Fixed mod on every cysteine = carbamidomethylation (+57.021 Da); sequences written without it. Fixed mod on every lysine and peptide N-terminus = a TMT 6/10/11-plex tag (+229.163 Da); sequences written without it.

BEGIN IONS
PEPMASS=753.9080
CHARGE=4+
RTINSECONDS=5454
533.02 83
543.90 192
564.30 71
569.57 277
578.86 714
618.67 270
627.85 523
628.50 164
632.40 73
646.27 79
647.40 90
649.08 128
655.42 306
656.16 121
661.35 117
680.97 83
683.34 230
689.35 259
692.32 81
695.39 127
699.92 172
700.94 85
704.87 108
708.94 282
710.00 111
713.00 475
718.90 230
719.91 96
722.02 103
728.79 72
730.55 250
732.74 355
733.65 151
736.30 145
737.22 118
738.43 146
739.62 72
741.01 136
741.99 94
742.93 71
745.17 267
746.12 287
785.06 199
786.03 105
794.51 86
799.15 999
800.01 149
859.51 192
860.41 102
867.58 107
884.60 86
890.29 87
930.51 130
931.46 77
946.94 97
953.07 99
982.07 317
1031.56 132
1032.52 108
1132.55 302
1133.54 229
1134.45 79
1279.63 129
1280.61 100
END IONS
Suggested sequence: DQQQKPLYHHFTTAINTENIR (0.99)
Mass error: +1.5 ppm
Matched intensity: 41%
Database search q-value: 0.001
Neutral mass: 3011.603 Da
Matched peaks: 543.90 is b5^2; 578.86 is b10^3; 627.85 is b11^3; 632.40 is y5; 649.08 is b7^2; 708.94 is y12^2; 730.55 is b8^2; 799.15 is b9^2; 859.51 is y7; 860.41 is y7 M+1; 867.58 is b10^2; 930.51 is y8; 931.46 is y8 M+1; 1031.56 is y9; 1032.52 is y9 M+1; 1132.55 is y10; 1133.54 is y10 M+1; 1279.63 is y11; 1280.61 is y11 M+1

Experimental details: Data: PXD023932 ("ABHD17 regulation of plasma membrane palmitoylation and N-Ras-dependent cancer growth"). The sample was prepared from Homo sapiens. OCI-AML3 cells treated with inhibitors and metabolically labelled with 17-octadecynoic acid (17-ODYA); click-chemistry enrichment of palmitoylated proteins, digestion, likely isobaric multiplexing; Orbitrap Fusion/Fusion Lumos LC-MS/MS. Sample conditions: strain: OCI-AML3; material: cells. Cleaved with trypsin. The data were collected using CID fragmentation. Fragment tolerance: 0.5 m/z.